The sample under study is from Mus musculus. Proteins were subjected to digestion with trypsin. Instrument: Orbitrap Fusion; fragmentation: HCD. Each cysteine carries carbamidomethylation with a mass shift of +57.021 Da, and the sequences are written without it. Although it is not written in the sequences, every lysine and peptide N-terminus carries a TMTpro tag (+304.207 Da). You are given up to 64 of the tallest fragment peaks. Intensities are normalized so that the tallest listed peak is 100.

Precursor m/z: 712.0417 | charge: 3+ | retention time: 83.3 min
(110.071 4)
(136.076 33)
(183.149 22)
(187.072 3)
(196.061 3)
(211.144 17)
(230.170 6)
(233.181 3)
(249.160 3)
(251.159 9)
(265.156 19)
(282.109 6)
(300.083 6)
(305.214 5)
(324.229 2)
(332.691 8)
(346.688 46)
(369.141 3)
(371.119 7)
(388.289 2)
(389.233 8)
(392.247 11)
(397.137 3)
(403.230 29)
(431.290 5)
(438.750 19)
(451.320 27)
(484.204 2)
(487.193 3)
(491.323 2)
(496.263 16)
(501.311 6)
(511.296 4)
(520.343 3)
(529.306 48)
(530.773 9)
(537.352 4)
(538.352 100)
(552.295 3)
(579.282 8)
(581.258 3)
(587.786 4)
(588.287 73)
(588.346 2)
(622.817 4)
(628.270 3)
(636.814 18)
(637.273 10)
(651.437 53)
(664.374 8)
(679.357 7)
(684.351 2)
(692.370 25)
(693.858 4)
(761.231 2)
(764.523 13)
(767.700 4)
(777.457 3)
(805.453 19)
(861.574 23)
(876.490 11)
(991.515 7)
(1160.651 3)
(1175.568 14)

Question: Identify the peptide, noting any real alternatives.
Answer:
1) SHYLADS[Phospho]DPLISK [99%]

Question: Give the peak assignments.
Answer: 110.071 (imm(H)), 136.076 (imm(Y)), 183.149 (internal-PL-CO), 187.072 (internal-AD), 211.144 (internal-PL), 265.156 (b2++), 305.214 (whole tag), 324.229 (internal-PLI), 346.688 (b3++), 392.247 (b1+), 403.230 (b4++), 431.290 (y5++), 438.750 (b5++), 451.320 (y1+), 496.263 (b6++), 501.311 (a2+), 511.296 (b2-H2O+), 520.343 (y2-H2O+), 529.306 (b2+), 530.773 (b7-H3PO4++), 538.352 (y2+), 588.287 (b8-H3PO4++), 628.270 (b8-H2O++), 636.814 (b9-H3PO4++), 637.273 (b8++), 651.437 (y3+), 664.374 (a3+), 692.370 (b3+), 764.523 (y4+), 777.457 (a4+), 805.453 (b4+), 861.574 (y5+), 876.490 (b5+), 991.515 (b6+), 1160.651 (y8-H3PO4+), 1175.568 (b8-H3PO4+)

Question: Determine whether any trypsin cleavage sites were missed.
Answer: No, none.

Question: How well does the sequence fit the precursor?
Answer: Compared with the calculated m/z (712.0408), the error amounts to +1.3 ppm.